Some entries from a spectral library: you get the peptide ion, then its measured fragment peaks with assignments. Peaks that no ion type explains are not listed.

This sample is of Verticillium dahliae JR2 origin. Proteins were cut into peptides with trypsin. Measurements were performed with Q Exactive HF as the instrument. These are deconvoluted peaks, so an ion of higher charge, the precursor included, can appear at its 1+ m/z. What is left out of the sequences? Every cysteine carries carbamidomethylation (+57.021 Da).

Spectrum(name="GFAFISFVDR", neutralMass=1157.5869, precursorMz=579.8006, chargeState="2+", peak_list=[(86.097, 25, "imm(L/I)"), (120.081, 89, "imm(F)"), (175.119, 40, "y1+"), (177.102, 83, "a2+"), (191.118, 19, "int FA-CO"), (205.097, 80, "b2+"), (219.113, 8, "int FA"), (273.119, 4, "y2-NH3+"), (276.135, 67, "b3+"), (389.218, 6, "y3+"), (423.201, 8, "b4+"), (536.282, 17, "b5+"), (623.317, 100, "b6+"), (736.397, 91, "y6+"), (883.466, 51, "y7+"), (954.512, 30, "y8+")])
P(correct): 99%

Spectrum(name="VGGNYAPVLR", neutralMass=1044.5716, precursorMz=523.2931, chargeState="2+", peak_list=[(86.097, 11, "imm(L/I)"), (87.056, 7, "imm(N)"), (129.102, 13, "a2+"), (136.076, 25, "imm(Y)"), (157.097, 19, "b2+"), (169.098, 5, "int AP"), (172.072, 5, "int GN"), (175.119, 19, "y1+"), (197.128, 4, "int PV"), (214.119, 8, "b3+"), (229.093, 13, "int GGN"), (271.177, 4, "y2-NH3+"), (288.203, 5, "y2+"), (300.167, 4, "a4+"), (311.136, 4, "b4-NH3+"), (328.161, 8, "b4+"), (335.136, 6, "int GNY"), (392.156, 5, "int GGNY"), (467.298, 8, "y4-NH3+"), (474.198, 4, "b5-NH3+"), (484.325, 100, "y4+"), (555.362, 75, "y5+"), (718.425, 38, "y6+"), (832.462, 6, "y7+"), (889.488, 19, "y8+"), (929.486, 12, "y9-NH3+"), (946.512, 45, "y9+")])
P(correct): 99%